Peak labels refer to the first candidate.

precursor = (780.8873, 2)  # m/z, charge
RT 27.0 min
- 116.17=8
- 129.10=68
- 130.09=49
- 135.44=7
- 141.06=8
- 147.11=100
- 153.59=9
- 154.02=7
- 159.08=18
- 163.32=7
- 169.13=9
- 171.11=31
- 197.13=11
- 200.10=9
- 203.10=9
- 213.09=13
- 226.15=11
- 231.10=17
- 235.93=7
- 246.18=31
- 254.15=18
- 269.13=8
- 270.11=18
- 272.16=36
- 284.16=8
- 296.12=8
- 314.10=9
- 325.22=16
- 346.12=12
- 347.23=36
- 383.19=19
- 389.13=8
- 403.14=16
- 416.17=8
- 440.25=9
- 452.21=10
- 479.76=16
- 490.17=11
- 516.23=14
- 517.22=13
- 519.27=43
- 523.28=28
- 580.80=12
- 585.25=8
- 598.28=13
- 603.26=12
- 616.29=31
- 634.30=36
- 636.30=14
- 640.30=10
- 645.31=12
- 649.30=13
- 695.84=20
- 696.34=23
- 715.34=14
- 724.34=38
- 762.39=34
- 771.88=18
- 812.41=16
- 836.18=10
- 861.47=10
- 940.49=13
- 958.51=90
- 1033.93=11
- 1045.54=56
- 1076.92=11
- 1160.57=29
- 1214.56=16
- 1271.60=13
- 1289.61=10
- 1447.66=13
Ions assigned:
147.11  y1 +K
246.18  y2 +V
347.23  y3 +T
519.27  y5 +GD
634.30  y6 +D
762.39  y7 +K
861.47  y8 +V
958.51  y9 +P
479.76  y9 2+
1045.54  y10 +S
523.28  y10 2+
1160.57  y11 +D
580.80  y11 2+
1289.61  y12 +E
645.31  y12 2+
695.84  y13 2+ +T
724.34  y14 2+ +G
171.11  b2 +IG
272.16  b3 +T
516.23  b5 +ED
603.26  b6 +S
1214.56  b12
129.10  y1-H2O
130.09  y1-NH3
616.29  y6-H2O
1271.60  y12-H2O
636.30  y12-H2O 2+
715.34  y14-H2O 2+
254.15  b3-H2O
383.19  b4-H2O
585.25  b6-H2O
649.30  b13-H2O 2+
771.88  prec-H2O 2+
141.06  int. GT-H2O
159.08  int. GT
169.13  int. PV-CO
197.13  int. PV
203.10  int. TE-CO
213.09  int. TE-H2O
231.10  int. TE
284.16  int. SPV
325.22  int. PVK
346.12  int. TED
389.13  int. DGDT
403.14  int. GTED
416.17  int. KDGD
440.25  int. PVKD
696.34  y13 2+ 13C
Assignment: IGTEDSPVKDGDTVK
Assignment confidence: 99%
Molecular formula: C65H109N17O27
Calculated monoisotopic mass: 1559.7679 Da
Precursor error: -5.0 ppm
Share of listed intensity explained: 83%
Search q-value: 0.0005
From protein: MoaD/ThiS family protein (NITMOv2_1868, A0A0K2GBG1)
Position in protein: 61-75
Taxon: Nitrospira moscoviensis
Neutral mass: 1559.760 Da
Residues the ladder does not order: G11-D12

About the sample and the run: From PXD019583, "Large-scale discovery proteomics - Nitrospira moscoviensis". The origin of the sample is Nitrospira moscoviensis. The sample: run type: fraction series; strain: M-1; genome: NZ_CP011801.1; material: cells; medium: NOB mineral salts medium with nitrite; setting: membrane bioreactor, steady state; extract: soluble protein fraction, high pH reversed-phase fractionated; fraction: high pH fraction 1. Digestion enzyme: trypsin. Instrument for these spectra: Q Exactive.